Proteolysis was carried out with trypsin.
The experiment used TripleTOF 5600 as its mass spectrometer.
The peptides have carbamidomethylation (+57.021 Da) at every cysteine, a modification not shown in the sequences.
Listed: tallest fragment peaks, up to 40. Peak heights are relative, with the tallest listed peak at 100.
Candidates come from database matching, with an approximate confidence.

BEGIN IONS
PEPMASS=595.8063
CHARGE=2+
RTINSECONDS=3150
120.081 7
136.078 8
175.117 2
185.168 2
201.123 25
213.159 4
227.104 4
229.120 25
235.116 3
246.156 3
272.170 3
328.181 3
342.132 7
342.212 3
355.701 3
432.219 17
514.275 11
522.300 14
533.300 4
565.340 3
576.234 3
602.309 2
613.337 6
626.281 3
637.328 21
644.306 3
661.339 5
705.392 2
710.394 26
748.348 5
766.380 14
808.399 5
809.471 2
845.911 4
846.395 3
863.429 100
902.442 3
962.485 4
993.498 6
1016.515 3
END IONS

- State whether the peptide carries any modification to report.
  No, none to report.

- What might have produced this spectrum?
  DLVPEDYALR 0.99

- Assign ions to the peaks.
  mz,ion
175.117,y_1
522.300,y_4
637.328,y_5
766.380,y_6
863.429,y_7
432.219,y_7++
962.485,y_8
229.120,b_2
328.181,b_3
342.212,y_3-NH3
748.348,y_6-H2O
846.395,y_7-NH3
201.123,a_2
213.159,int LV
136.078,imm. Y

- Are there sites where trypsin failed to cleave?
  No site was missed.